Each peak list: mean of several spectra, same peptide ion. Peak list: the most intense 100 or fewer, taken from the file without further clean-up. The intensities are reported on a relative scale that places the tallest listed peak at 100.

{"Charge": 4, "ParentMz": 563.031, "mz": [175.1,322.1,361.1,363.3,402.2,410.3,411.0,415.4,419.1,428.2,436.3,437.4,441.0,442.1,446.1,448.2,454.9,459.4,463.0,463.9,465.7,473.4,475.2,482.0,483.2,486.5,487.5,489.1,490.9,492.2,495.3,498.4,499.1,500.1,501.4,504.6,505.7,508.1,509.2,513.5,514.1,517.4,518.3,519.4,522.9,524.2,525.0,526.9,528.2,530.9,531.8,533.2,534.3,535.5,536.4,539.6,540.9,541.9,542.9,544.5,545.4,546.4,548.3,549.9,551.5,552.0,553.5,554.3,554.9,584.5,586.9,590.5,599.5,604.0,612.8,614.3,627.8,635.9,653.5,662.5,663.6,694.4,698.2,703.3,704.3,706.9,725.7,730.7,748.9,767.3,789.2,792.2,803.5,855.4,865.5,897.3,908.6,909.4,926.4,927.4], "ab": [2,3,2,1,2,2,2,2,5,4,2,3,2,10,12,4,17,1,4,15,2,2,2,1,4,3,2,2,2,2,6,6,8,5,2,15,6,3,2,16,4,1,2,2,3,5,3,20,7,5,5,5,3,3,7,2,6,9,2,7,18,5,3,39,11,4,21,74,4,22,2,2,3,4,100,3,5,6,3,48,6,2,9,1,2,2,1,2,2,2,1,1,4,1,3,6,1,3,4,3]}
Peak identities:
* 526.9 = y10++
* 584.5 = y11++ +D
* 612.8 = y12++ +G
* 662.5 = y13++ +V
* 926.4 = b9
* 463.9 = b9++
* 513.5 = b10++ +V
* 541.9 = b11++ +G
* 551.5 = y17-H2O+++
* 454.9 = b9-H2O++
* 442.1 = y13+++ or y4-NH3
* 698.2 = y14++ or b15-H2O++
* 927.4 = b9 iso1
Plausible peptides:
1. QNLHSSSTAVGDGASIHQNVAR, firm, 99%
PTMs: none
Matched intensity: 40%
Backbone bonds with an ion: 4 of 21
From protein: Cytoplasmic 60S subunit biogenesis factor SPCC550.15c (SPCC550.15c, O59811)
Position in protein: 377-398
Protein's organism: Schizosaccharomyces pombe

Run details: Sample origin: Schizosaccharomyces pombe. Fragmentation = CID. Fragment m/z values are accurate only to about 0.5.